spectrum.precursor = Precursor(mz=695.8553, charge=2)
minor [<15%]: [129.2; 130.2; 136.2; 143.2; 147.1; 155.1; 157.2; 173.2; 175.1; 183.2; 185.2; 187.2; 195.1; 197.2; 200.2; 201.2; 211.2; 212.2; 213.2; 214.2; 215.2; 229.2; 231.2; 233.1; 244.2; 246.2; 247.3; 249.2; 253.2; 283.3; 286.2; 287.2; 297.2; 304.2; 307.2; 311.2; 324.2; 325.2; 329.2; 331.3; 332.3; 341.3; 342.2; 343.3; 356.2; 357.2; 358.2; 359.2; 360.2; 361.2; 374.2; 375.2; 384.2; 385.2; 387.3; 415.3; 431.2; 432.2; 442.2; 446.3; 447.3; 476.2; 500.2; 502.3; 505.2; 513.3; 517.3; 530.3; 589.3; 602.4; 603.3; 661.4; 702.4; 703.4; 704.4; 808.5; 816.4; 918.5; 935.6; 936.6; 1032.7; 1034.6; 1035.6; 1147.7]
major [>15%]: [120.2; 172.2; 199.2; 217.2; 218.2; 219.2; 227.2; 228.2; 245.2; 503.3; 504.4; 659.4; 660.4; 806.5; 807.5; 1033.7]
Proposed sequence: MLNPEFGVGDIAK 99%
PTMs: none; Formula: C62H99N15O19S; Theoretical neutral mass: 1389.6962 Da; Mass error: -0.1 ppm; Explained intensity: 38%; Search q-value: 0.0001; Protein match: High mobility group protein DSP1 (LOC725551, A0A7M7L1Y4); Location: 342-354; Organism: Apis mellifera; Order taken from the database: M1-L2
Annotated peaks: 120.2 (imm F), 129.2 (y1-H2O), 147.1 (y1), 201.2 (y2-NH3), 217.2 (a2), 218.2 (y2), 227.2 (b2-H2O), 245.2 (b2), 331.3 (y3), 341.3 (b3-H2O), 359.2 (b3), 446.3 (y4), 503.3 (y5), 602.4 (y6), 659.4 (y7), 806.5 (y8), 918.5 (y9-NH3), 935.6 (y9), 1032.7 (y10)

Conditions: The sample originates from Apis mellifera. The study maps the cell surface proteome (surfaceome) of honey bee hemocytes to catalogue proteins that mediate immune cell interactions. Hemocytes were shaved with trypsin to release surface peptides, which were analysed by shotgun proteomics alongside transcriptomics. Recorded for this sample: material: hemocytes; extract: cell-surface tryptic shaving peptides. Proteins were digested with trypsin. Note that the data were acquired on Orbitrap Exploris 240 with HCD fragmentation. Fragment masses are of low resolution, good to about 0.5 m/z.